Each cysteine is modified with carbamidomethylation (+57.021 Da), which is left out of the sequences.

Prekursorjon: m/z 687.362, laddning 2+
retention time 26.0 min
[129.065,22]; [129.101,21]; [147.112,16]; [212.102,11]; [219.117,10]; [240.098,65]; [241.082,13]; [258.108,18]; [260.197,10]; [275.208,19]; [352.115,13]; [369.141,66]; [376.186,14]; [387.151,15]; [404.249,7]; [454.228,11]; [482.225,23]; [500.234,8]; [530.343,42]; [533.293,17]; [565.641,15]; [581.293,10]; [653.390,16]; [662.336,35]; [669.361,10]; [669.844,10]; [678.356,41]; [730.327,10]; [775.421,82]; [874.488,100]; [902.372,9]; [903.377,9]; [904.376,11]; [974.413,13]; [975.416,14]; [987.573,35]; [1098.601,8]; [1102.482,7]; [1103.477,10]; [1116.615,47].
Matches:
1) EQEIVLEEEKK, probability 0.99
Mods: none; Formula: C59H100N14O23; Calculated monoisotopic mass: 1372.7086 Da; Bonds covered: 9 of 10; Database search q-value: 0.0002; Organism: Pisum sativum
Marked peaks: {"y1-18": 129.101, "y1": 147.112, "b2-18": 240.098, "b2-17": 241.082, "b2": 258.108, "y2": 275.208, "b3-18": 369.141, "b3": 387.151, "y3": 404.249, "b4-18": 482.225, "b4": 500.234, "y4": 533.293, "b5-18": 581.293, "y5": 662.336, "precursor-18^2": 678.356, "y6": 775.421, "y7": 874.488, "y8": 987.573, "y9-18": 1098.601, "y9": 1116.615}

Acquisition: Sample source (organism): Lathyrus oleraceus. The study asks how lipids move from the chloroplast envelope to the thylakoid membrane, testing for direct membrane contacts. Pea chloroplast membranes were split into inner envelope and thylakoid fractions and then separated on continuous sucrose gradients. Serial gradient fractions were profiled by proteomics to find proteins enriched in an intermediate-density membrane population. Sample details: material: chloroplast membrane fraction; extract: sucrose gradient membrane fraction, in-gel tryptic digest. Digestion was done with trypsin. Which instrument? Orbitrap Eclipse.